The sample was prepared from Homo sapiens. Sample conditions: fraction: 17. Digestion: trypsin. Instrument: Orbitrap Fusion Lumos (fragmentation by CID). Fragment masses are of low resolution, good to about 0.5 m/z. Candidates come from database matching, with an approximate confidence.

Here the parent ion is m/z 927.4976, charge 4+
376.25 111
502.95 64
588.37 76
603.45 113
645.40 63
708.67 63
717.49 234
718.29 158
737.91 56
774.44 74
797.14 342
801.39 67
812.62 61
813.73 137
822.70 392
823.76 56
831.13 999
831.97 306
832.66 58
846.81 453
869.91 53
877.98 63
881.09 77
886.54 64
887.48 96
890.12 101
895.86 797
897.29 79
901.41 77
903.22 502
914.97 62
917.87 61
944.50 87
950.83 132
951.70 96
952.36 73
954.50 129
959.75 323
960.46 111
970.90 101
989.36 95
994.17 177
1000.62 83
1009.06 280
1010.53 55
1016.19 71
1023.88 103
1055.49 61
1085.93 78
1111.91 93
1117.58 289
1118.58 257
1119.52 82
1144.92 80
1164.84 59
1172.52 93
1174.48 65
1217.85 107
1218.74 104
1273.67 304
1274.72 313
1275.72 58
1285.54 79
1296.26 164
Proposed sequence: [TMT6plex]-TSLLDNMIGVGDM[Oxidation]VLLEPLNEETFINNLK[TMT6plex]
How sure: 85%
Mods: a TMT 6/10/11-plex tag on the N-terminus, oxidation on M13 and a TMT 6/10/11-plex tag on K29
Formula: C158[13C]8H274N36[15N]2O52S2
Precursor error: -0.1 ppm
Explained intensity: 42%
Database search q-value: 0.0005
Protein match: Unconventional myosin-Ib (MYO1B, O43795)
Position in protein: 8-36
Annotated peaks:
376.25 111 y1
502.95 64 n/a
588.37 76 n/a
603.45 113 y3
645.40 63 n/a
708.67 63 n/a
717.49 234 y4
718.29 158 n/a
737.91 56 n/a
774.44 74 n/a
797.14 342 n/a
801.39 67 n/a
812.62 61 n/a
813.73 137 n/a
822.70 392 n/a
823.76 56 n/a
831.13 999 y12^2+
831.97 306 n/a
832.66 58 n/a
846.81 453 b14^2+
869.91 53 n/a
877.98 63 n/a
881.09 77 n/a
886.54 64 n/a
887.48 96 n/a
890.12 101 n/a
895.86 797 n/a
897.29 79 n/a
901.41 77 n/a
903.22 502 b15^2+
914.97 62 n/a
917.87 61 n/a
944.50 87 n/a
950.83 132 n/a
951.70 96 n/a
952.36 73 n/a
954.50 129 n/a
959.75 323 b16^2+
960.46 111 y6-17
970.90 101 n/a
989.36 95 n/a
994.17 177 n/a
1000.62 83 n/a
1009.06 280 y15^2+
1010.53 55 n/a
1016.19 71 n/a
1023.88 103 b17^2+
1055.49 61 n/a
1085.93 78 n/a
1111.91 93 n/a
1117.58 289 b8
1118.58 257 b8 isotope
1119.52 82 n/a
1144.92 80 n/a
1164.84 59 n/a
1172.52 93 n/a
1174.48 65 b9
1217.85 107 y19^2+
1218.74 104 n/a
1273.67 304 b10
1274.72 313 n/a
1275.72 58 n/a
1285.54 79 n/a
1296.26 164 n/a